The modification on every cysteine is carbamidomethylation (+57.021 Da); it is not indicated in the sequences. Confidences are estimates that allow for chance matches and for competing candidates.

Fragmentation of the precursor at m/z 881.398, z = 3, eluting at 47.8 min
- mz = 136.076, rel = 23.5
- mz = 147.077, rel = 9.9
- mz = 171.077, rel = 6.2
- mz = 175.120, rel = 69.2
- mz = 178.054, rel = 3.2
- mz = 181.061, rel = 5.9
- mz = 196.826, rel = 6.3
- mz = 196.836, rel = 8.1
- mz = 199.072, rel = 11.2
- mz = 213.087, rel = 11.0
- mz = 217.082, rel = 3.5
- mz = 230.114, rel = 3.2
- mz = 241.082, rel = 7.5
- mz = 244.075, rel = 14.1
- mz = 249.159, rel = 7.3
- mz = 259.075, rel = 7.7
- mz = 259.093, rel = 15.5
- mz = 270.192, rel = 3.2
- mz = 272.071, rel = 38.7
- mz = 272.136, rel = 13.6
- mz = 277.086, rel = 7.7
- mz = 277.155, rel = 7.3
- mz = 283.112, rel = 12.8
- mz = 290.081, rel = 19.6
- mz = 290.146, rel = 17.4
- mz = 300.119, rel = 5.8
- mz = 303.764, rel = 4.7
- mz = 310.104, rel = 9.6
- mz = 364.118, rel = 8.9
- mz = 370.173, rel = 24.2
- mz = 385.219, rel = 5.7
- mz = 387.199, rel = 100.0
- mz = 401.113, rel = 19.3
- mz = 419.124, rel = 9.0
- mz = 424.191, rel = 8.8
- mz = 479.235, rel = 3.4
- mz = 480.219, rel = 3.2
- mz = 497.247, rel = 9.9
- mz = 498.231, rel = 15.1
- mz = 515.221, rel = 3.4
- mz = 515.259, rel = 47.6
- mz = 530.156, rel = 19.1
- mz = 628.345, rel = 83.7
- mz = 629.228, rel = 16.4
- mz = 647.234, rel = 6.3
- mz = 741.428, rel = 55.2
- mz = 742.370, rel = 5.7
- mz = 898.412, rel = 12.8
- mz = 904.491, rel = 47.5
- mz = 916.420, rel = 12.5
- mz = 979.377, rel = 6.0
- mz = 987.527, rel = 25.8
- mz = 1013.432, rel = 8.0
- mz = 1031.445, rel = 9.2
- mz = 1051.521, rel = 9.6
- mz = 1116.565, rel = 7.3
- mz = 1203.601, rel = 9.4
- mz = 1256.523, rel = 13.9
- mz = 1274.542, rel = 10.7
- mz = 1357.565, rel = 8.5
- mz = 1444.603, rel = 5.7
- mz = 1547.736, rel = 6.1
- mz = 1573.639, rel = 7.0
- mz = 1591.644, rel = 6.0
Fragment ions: 175.12 = y1 +R, 290.15 = y2 +D, 387.20 = y3 +P, 515.26 = y4 +Q, 628.35 = y5 +I, 741.43 = y6 +L, 904.49 = y7 +Y, 1051.52 = y8 +M(ox), 290.08 = b2 +EC, 419.12 = b3 +E, 647.23 = b5 +EV, 916.42 = b7 +IR, 1031.45 = b8 +N(deam), 1274.54 = b11 +GGE, 1591.64 = b14 +TSE, 272.14 = y2-H2O, 370.17 = y3-NH3, 497.25 = y4-H2O, 498.23 = y4-NH3, 987.53 = y8-CH4SO, 1116.57 = y9-CH4SO, 1203.60 = y10-CH4SO, 1547.74 = y14-CH4SO, 272.07 = b2-H2O, 401.11 = b3-H2O, 530.16 = b4-H2O, 629.23 = b5-H2O, 898.41 = b7-H2O, 1013.43 = b8-H2O, 1256.52 = b11-H2O, 1357.57 = b12-H2O, 1444.60 = b13-H2O, 1573.64 = b14-H2O, 199.07 = int SE-H2O, 213.09 = int PD, 217.08 = int SE, 241.08 = int EE-H2O, 249.16 = int YL-CO, 259.08 = int EM(ox)-H2O, 259.09 = int EE, 270.19 = int IR, 277.09 = int EM(ox), 277.16 = int YL, 364.12 = int SEM(ox), 385.22 = int IRN(deam), 424.19 = int M(ox)YL, 136.08 = Imm-Y
Interpretation: ECEEVIRN(deam)GGETSEM(ox)YLIQPDR
Confidence: near certain, 98%
PTMs: deamidation on N8 and oxidation on M15
Elemental formula: C108H172N30O43S2
Theoretical neutral mass: 2641.1636 Da
Share of listed intensity explained: 89%
Backbone bonds with an ion: 14 of 21
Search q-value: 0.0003
From protein: Fibrinogen beta chain (FGB, F6PH38)
Location: 244-265
Species: Equus caballus
Observed mass: 2641.172 Da

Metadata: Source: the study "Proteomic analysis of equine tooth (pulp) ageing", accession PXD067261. Derived from Equus caballus. Sample conditions: material: dental pulp of cheek tooth; extract: guanidine hydrochloride extract. Digestion of the proteins employed trypsin. Measurements were performed with Q Exactive HF as the instrument.